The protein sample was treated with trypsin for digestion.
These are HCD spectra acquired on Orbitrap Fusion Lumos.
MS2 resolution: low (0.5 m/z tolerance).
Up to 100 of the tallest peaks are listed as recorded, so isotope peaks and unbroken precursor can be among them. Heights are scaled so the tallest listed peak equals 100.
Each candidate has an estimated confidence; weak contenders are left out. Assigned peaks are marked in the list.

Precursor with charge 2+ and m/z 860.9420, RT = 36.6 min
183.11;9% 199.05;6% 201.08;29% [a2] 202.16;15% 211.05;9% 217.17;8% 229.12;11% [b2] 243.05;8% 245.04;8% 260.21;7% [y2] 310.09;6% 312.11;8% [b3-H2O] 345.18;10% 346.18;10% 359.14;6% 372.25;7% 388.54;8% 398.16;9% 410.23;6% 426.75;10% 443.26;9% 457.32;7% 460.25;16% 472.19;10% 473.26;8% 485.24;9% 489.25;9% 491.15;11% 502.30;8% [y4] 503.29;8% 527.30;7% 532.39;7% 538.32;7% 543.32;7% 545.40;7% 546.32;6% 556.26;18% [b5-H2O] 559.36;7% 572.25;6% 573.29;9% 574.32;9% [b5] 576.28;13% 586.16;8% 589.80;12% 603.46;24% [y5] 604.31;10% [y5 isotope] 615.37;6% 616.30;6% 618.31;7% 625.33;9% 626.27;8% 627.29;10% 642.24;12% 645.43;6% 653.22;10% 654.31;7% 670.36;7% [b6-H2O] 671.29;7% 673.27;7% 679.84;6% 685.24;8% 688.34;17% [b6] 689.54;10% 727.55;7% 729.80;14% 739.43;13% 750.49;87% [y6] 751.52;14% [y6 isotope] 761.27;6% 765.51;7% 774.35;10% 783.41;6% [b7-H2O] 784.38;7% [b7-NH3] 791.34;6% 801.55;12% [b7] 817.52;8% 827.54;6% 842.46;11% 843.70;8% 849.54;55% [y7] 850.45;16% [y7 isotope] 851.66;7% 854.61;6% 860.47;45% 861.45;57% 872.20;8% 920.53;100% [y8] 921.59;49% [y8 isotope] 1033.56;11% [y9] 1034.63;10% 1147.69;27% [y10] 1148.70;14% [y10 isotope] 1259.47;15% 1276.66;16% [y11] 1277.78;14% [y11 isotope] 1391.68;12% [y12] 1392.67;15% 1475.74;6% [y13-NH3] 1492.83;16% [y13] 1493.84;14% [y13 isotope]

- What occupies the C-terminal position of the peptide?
  Lysine (K)

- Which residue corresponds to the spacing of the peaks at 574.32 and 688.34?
  Spacing 114.02 -> asparagine (N), residue mass 114.04.

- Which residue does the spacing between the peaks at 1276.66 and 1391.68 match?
  The observed gap, 115.02, agrees with the residue mass of aspartate (D), 115.03.

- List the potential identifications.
  EVTDENIAVFTNQLK 0.99